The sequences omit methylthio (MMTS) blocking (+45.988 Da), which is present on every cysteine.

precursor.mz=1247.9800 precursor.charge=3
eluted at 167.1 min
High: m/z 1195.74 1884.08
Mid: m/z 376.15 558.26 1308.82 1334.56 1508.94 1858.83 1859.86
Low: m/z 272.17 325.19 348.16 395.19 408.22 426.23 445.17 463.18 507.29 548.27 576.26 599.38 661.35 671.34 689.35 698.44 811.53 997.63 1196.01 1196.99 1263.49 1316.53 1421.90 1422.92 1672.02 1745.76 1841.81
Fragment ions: {"y(2)": 272.17, "PNI internal": 325.19, "PDY internal": 376.15, "PNIT internal": 426.23, "PDYS internal": 463.18, "PDYSI internal": 576.26, "y(5)": 599.38, "PDYSII internal": 689.35, "y(6)": 698.44, "y(7)": 811.53, "y(9)": 997.63, "y(11)": 1195.74, "b(12)": 1263.49, "y(12)": 1308.82, "b(13)-H2O": 1316.53, "b(13)": 1334.56, "y(13)": 1421.90, "y(14)": 1508.94, "y(15)": 1672.02, "b(18)-NH3": 1841.81, "b(18)": 1858.83, "y(17)": 1884.08}
Proposed sequence: VDSNSDN[Deamidated]NSSNKAPNITVPDYSIIPTSVLVTLLPR 20%; VDSNSDNN[Deamidated]SSNKAPNITVPDYSIIPTSVLVTLLPR 20%; VDSN[Deamidated]SDNNSSNKAPNITVPDYSIIPTSVLVTLLPR 20%; VDSNSDNNSSN[Deamidated]KAPNITVPDYSIIPTSVLVTLLPR 20%
Localization is not certain.
Source protein: Transcriptional activator of sulfur metabolism MET4 (MET4, P32389) | Protein positions: 330-364 | Observed mass: 3740.918 Da

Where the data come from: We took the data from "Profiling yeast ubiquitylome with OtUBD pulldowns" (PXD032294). The origin of the sample is Saccharomyces cerevisiae. The sample: material: whole cell lysate, affinity pulldown eluate; medium: YPD; time: mid-exponential phase. The protease here was trypsin. Acquisition was done on Q Exactive.